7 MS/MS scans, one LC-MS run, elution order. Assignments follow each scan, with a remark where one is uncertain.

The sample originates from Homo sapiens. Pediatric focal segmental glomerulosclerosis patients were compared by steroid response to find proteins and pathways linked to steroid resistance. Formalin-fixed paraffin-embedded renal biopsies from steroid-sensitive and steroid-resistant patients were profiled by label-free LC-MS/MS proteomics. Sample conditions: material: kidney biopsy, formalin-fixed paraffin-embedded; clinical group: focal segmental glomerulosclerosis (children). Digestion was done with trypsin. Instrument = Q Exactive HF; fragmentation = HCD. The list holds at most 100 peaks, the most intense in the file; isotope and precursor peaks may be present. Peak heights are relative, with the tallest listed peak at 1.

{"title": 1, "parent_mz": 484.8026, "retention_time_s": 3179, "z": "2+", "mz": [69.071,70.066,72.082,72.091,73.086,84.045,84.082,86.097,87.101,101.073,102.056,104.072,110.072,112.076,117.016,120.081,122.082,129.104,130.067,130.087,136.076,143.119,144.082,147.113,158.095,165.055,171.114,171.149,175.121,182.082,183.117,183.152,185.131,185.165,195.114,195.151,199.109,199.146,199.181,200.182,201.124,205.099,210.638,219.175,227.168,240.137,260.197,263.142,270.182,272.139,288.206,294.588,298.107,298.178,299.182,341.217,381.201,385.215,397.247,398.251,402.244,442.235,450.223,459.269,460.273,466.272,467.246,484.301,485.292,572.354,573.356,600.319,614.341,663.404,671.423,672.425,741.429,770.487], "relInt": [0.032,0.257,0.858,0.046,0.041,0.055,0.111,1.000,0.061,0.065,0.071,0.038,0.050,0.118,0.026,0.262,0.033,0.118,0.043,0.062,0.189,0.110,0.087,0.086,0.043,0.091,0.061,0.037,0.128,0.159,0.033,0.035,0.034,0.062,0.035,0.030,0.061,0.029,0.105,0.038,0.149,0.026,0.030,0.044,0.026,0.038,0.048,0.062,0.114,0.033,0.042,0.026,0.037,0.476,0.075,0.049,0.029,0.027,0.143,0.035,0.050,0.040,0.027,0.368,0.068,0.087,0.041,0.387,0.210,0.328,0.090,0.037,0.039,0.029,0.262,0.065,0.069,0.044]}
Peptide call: (fo)-GIVVLGINR
Est. probability: 90%
Next best: none close
Mass error: +9.5 ppm; Cleavages seen: 6 of 8; Organism: Homo sapiens; Order not shown by the fragments: G1-I2, I7-N8
Peak identities: immonium V = 72.082 | immonium V isotope = 73.086 | immonium L/I = 86.097 | immonium L/I isotope = 87.101 | y1-NH3 = 158.095 | a2 = 171.114 | internal VV-CO = 171.149 | y1 = 175.121 | b2 = 199.109 | internal VV = 199.146 | a3 = 270.182 | y2-NH3 = 272.139 | b3 = 298.178 | b3 isotope = 299.182 | b4 = 397.247 | b4 isotope = 398.251 | y3 = 402.244 | y4 = 459.269 | y4 isotope = 460.273 | y5 = 572.354 | y5 isotope = 573.356 | y6 = 671.423 | y6 isotope = 672.425 | y7 = 770.487

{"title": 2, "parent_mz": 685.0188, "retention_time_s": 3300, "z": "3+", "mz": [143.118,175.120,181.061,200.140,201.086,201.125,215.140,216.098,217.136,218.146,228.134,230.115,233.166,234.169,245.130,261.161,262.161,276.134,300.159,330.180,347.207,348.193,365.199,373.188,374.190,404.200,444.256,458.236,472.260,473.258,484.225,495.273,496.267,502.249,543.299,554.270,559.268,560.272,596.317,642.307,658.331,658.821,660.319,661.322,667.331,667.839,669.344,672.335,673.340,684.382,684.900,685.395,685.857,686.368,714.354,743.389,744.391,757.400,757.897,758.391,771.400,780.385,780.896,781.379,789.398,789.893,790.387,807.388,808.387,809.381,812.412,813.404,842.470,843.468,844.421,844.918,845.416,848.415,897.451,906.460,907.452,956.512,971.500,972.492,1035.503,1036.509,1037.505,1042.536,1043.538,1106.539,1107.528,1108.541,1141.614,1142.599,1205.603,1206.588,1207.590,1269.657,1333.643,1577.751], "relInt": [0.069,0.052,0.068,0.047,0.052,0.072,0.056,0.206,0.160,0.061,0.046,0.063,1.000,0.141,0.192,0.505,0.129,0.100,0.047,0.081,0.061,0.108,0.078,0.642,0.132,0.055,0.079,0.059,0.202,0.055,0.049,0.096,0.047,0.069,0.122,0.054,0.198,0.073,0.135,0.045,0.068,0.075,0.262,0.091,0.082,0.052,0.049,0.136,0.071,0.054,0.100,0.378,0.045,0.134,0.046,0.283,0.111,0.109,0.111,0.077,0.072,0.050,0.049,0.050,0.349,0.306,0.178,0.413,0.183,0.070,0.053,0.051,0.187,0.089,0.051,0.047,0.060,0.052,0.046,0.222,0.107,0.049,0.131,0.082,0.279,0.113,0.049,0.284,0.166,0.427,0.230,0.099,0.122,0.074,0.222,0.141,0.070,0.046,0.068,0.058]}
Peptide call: not identified

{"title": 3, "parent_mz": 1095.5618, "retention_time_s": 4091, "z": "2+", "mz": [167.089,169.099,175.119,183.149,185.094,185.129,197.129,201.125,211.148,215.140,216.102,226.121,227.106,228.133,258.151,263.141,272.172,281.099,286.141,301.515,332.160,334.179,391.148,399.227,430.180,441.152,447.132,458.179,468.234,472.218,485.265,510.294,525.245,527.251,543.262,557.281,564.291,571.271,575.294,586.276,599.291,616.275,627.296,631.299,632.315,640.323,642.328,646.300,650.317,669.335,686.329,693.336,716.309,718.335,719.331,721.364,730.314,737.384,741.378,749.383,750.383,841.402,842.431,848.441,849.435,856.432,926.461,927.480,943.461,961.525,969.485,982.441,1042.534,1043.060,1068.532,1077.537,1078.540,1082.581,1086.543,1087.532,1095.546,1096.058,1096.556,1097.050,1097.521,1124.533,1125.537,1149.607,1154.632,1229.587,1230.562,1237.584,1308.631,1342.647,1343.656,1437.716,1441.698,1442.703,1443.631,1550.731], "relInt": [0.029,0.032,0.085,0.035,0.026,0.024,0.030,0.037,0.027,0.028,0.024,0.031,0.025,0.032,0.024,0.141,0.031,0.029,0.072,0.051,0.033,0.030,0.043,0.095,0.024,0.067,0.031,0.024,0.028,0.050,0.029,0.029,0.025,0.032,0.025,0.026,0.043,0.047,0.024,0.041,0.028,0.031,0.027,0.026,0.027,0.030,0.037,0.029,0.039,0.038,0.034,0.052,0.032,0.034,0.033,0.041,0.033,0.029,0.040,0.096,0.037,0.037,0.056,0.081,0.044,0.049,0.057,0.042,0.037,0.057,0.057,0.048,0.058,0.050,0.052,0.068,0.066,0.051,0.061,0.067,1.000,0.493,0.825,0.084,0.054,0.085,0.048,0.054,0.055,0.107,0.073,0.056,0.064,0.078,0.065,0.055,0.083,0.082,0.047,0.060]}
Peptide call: unidentified

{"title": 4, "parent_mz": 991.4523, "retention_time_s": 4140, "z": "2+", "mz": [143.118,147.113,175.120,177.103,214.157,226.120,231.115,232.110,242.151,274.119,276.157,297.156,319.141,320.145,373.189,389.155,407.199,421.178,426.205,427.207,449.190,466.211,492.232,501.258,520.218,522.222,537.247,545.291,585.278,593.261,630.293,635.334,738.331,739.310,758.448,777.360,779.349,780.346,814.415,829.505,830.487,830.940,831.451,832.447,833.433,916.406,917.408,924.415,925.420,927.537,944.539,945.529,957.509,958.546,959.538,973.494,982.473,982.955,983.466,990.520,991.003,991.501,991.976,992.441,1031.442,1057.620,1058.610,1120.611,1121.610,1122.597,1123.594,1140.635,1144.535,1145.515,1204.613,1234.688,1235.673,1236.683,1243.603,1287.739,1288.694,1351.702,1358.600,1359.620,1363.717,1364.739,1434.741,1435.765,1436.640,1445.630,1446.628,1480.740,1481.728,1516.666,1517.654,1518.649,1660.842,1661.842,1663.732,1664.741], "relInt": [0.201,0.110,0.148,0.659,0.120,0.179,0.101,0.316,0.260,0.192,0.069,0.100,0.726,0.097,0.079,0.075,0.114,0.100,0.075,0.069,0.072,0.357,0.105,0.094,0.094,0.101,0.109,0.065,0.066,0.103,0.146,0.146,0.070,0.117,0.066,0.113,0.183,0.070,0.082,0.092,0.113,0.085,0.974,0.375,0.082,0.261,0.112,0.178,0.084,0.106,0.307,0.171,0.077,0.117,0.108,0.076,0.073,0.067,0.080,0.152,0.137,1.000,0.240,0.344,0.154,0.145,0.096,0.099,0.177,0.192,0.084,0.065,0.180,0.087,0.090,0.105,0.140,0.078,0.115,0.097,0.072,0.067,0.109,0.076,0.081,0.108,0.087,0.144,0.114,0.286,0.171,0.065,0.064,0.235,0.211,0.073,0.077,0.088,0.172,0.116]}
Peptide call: (cam)-FNFASDVLDHWADMEK
Est. probability: 90%
Next best: none close
Mass error: +11.3 ppm; Cleavages seen: 14 of 15; Order not shown by the fragments: F1-N2
Peak identities: y1 = 147.113 | a1 = 177.103 | y2 = 276.157 | b2 = 319.141 | b2 isotope = 320.145 | y3 = 407.199 | b3-NH3 = 449.190 | b3 = 466.211 | b4-NH3 = 520.218 | y4 = 522.222 | b4 = 537.247 | y5 = 593.261 | b6 = 739.310 | y6 = 779.349 | y6 isotope = 780.346 | y7 = 916.406 | y7 isotope = 917.408 | y8 = 1031.442 | y9 = 1144.535 | y10 = 1243.603 | y11 = 1358.600 | y12 = 1445.630 | y12 isotope = 1446.628 | y13 = 1516.666 | y14 = 1663.732 | y14 isotope = 1664.741

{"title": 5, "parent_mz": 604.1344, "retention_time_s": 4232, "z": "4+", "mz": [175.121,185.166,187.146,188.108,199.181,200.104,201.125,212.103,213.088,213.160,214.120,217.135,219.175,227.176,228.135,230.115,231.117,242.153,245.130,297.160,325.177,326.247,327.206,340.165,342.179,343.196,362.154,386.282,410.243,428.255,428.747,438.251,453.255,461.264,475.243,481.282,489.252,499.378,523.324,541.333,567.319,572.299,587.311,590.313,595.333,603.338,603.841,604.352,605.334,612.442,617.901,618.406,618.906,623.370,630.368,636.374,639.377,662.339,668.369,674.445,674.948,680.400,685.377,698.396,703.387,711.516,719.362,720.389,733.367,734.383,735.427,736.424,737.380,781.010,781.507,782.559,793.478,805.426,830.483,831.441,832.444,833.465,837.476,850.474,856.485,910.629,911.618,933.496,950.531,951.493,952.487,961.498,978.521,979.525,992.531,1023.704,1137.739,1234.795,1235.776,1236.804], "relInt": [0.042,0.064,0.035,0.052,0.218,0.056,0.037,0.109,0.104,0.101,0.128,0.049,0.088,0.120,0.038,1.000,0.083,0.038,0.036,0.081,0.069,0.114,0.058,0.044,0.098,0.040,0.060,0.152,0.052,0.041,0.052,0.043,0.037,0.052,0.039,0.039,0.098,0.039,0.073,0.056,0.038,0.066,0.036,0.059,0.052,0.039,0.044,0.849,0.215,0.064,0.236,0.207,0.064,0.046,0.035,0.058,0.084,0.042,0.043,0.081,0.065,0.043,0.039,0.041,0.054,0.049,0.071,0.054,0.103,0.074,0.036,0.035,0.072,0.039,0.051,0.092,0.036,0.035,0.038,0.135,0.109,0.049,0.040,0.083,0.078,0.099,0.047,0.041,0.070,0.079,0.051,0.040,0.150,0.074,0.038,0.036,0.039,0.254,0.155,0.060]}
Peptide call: LLGGVTIAQGGVLPNIQAVLLPK(me)K
Est. probability: 80%
Next best: LLGGVTIAQGGVLPNIQAVLLPKK(me) (10%)
Localization is not certain.
Peak identities for the leading candidate: a2 = 199.181 | internal GGV = 214.120 | b2 = 227.176 | internal LGG = 228.135 | internal VLL = 326.247 | internal LGGV = 327.206 | internal QGGV = 342.179 | y3 = 386.282 | b6-H2O = 523.324 | b6 = 541.333 | y5 = 612.442 | y11++ = 617.901 | y11++ isotope = 618.406 | y11++ 2nd isotope = 618.906 | y12++ = 674.445 | y12++ isotope = 674.948 | y6 = 711.516 | y15++ = 781.010 | y15++ isotope = 781.507 | y7 = 782.559 | y8 = 910.629 | b11-NH3 = 950.531 | y9 = 1023.704 | y10 = 1137.739 | y11 = 1234.795

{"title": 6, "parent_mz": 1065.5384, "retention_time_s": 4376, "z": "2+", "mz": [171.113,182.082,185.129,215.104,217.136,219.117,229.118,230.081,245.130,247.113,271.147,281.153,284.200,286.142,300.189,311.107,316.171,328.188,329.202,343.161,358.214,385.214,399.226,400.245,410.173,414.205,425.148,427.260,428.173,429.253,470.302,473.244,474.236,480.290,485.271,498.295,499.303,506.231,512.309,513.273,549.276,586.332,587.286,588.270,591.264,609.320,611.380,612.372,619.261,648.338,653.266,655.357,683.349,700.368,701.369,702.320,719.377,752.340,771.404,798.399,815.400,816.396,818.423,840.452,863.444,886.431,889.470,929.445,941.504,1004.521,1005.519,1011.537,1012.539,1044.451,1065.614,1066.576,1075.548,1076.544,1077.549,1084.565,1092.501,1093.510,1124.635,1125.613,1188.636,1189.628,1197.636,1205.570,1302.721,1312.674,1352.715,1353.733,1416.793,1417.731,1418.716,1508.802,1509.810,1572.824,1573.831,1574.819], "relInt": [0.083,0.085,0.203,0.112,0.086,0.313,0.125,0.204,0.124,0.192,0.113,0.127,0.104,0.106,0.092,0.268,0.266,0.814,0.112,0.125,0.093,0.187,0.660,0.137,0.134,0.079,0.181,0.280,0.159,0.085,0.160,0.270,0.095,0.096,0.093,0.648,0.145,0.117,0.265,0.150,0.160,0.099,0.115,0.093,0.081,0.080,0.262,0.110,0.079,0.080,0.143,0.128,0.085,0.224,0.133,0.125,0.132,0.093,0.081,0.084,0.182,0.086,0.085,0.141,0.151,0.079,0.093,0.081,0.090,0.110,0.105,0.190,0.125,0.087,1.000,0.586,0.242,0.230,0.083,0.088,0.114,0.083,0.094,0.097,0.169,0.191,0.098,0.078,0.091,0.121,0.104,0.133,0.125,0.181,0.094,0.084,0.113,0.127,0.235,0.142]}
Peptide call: VDIVAINDPFIDLNYM(ox)VY
Est. probability: 98%
Next best: none close
Mass error: +10.9 ppm; Cleavages seen: 11 of 17; Organism: Homo sapiens; Order not shown by the fragments: V1-D2, N7-D8, P9-F10, L13-M16
Peak identities: y1 = 182.082 | b2 = 215.104 | y2 = 281.153 | internal IVA = 284.200 | a3 = 300.189 | b3 = 328.188 | internal IND = 343.161 | internal PFI = 358.214 | internal DIVA = 399.226 | b4 = 427.260 | a5 = 470.302 | internal DPFI = 473.244 | b5-H2O = 480.290 | b5 = 498.295 | b5 isotope = 499.303 | internal DLNY = 506.231 | b6 = 611.380 | internal PFIDLN = 700.368 | internal PFIDLN isotope = 701.369 | b8 = 840.452 | b10 = 1084.565 | b11 = 1197.636 | b12 = 1312.674

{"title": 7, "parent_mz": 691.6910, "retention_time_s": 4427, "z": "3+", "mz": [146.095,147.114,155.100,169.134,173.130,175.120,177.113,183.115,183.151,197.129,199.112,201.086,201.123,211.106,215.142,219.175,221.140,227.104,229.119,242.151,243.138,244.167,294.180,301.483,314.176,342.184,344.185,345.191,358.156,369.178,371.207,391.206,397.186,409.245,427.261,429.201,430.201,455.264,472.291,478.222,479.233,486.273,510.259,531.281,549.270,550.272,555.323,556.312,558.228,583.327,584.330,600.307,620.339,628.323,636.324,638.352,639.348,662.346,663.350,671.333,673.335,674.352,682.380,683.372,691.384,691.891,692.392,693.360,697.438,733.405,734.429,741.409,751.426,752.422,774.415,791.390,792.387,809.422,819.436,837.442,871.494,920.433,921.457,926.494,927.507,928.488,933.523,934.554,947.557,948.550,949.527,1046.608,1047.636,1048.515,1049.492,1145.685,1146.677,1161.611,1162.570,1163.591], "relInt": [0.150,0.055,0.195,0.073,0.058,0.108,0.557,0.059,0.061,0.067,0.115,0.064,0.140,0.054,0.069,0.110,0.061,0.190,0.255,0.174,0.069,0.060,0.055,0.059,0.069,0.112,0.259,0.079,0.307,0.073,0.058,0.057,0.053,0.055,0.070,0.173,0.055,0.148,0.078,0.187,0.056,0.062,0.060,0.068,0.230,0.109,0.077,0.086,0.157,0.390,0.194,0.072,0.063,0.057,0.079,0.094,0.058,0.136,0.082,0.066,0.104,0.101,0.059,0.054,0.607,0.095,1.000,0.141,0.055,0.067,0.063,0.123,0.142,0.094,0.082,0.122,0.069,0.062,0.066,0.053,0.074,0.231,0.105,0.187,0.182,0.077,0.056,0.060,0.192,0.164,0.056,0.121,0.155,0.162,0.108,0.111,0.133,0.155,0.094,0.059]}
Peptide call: (fo)-SLEAEILQLQEELASSER
Est. probability: 90%
Next best: none close
Mass error: +11.5 ppm; Cleavages seen: 10 of 17; Organism: Homo sapiens; Order not shown by the fragments: S1-L2, E5-I6, L7-Q10, S15-E17
Peak identities: y1 = 175.120 | a2 = 201.123 | b2-H2O = 211.106 | b2 = 229.119 | b3 = 358.156 | b4 = 429.201 | b4 isotope = 430.201 | y4 = 478.222 | y5 = 549.270 | y5 isotope = 550.272 | y11-H2O++ = 636.324 | y6 = 662.346 | y6 isotope = 663.350 | b6 = 671.333 | y12-NH3++ = 693.360 | y7 = 791.390 | y7 isotope = 792.387 | y8 = 920.433